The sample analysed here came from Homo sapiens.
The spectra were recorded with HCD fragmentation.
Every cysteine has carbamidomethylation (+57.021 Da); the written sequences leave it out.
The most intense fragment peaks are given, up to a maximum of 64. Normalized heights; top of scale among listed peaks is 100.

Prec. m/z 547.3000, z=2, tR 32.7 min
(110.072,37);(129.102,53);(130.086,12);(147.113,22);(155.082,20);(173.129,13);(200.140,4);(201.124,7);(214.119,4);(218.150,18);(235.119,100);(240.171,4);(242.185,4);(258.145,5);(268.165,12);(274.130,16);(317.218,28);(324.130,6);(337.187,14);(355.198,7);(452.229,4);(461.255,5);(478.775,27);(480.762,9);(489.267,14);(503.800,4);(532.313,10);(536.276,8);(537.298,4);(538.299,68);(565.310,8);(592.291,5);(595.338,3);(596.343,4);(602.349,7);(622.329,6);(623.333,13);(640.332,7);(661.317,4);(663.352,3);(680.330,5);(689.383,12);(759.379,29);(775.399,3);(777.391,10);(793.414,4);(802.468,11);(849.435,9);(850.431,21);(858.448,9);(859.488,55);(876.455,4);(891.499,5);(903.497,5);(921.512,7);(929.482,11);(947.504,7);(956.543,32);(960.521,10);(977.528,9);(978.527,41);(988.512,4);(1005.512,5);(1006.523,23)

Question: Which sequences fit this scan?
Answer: HPGLSIGDVAK
Posterior probability: 0.90
Could also be: n/a

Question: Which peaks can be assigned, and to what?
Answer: 147.11 y1 | 218.15 y2 | 317.22 y3 | 489.27 y5 | 602.35 y6 | 689.38 y7 | 802.47 y8 | 859.49 y9 | 956.54 y10 | 478.78 y10^2 | 235.12 b2 | 777.39 b8 | 876.46 b9 | 129.10 y1-18 | 130.09 y1-17 | 200.14 y2-18 | 201.12 y2-17 | 274.13 b3-18 | 759.38 b8-18 | 858.45 b9-18 | 929.48 b10-18 | 538.30 precursor-18^2 | 155.08 int(PG) | 258.15 int(GLS) | 268.17 int(PGL) | 355.20 int(PGLS) | 110.07 imm. H

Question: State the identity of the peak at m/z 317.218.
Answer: Ion y3 is the peak at m/z 317.218: the last 3 residues (VAK), charge 1+.

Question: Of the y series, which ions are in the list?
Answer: y1, y2, y3, y5, y6, y7, y8, y9 and y10.